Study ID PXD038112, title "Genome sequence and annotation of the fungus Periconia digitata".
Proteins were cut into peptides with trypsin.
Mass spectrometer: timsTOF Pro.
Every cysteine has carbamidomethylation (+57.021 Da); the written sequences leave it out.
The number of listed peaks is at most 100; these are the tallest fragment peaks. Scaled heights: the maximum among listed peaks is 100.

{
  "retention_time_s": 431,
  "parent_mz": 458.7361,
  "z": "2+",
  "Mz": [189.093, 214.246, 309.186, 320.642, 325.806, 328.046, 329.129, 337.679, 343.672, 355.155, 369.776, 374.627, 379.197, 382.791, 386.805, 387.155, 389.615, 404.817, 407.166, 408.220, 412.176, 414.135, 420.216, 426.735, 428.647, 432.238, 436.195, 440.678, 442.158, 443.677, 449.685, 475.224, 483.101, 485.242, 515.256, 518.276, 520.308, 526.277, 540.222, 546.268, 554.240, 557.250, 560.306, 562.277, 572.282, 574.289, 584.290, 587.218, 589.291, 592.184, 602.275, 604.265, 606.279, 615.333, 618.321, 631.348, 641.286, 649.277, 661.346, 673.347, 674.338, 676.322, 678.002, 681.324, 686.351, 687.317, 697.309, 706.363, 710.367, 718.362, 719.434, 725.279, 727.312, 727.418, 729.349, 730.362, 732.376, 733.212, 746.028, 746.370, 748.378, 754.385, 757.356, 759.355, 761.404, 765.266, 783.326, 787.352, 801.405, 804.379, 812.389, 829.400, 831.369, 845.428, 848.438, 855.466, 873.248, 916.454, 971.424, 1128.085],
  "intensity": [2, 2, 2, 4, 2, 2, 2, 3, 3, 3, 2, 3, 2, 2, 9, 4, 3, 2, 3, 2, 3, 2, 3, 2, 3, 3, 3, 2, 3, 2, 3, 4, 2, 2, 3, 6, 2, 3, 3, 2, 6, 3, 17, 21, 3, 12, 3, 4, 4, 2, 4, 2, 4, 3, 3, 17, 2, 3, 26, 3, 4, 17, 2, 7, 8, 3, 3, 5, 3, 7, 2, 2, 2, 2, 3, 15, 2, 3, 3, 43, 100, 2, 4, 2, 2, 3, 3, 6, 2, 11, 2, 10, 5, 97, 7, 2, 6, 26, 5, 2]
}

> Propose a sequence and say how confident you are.
APSVSDAAAK (0.99)

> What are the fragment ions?
b6 (557.25) | y6 (562.28) | y7 (661.35) | y8-H2O (730.36) | y8 (748.38) | y9 (845.43)

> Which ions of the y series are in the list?
y6, y7, y8 and y9.

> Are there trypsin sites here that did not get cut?
There are none.

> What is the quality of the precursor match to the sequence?
Calc. m/z 458.7404, error -9.3 ppm.

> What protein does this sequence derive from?
Mitochondrial carrier protein (PDIGIT_LOCUS6697, A0A9W4XIX9), residues 2 to 11.